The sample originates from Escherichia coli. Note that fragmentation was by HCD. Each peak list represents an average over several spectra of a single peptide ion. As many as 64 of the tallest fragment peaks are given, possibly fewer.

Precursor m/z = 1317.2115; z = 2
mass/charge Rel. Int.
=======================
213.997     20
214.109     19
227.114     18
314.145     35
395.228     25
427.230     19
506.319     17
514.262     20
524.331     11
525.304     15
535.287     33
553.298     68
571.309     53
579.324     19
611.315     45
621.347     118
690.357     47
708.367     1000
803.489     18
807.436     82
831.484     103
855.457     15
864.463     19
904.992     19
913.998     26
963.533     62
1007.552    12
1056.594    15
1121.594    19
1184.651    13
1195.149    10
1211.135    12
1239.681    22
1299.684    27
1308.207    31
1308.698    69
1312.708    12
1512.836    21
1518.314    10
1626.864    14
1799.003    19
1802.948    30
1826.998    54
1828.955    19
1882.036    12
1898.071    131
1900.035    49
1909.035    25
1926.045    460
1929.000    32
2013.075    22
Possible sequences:
  LVHRDPLPGAQQTVNTVVPPSLSAH (prob. 99%)
Modified residues: none | Monoisotopic mass: 2632.4085 Da | Cleavages seen: 18 of 24 | Source protein: Magnesium-transporting ATPase, P-type 1 (mgtA, P0ABB8) | Taxon: Escherichia coli | Residues whose order the peaks leave open: L1-V2, H3-R4, P6-L7, P8-A10, T13-V14
Peak labels: y2 (227.114), y3 (314.145), int PPSL (395.228), y4 (427.230), b4 (506.319), y5 (514.262), int PPSLSA (553.298), y6 (611.315), b5 (621.347), y7-H2O (690.357), y7 (708.367), a7 (803.489), y8 (807.436), b7 (831.484), b16-H2O++ (855.457), b16++ (864.463), b17-H2O++ (904.992), b17++ (913.998), b18++ (963.533), y10 (1007.552), b10 (1056.594), y11 (1121.594), b11 (1184.651), b23-H2O++ (1195.149), y23++ (1211.135), b24++ (1239.681), parent-H2O++ (1308.207), parent-NH3++ (1308.698), b12 (1312.708), b14 (1512.836), b15 (1626.864), a17 (1799.003), y18 (1802.948), b17 (1826.998), a18 (1898.071), b18-NH3 (1909.035), b18 (1926.045), y20 (2013.075)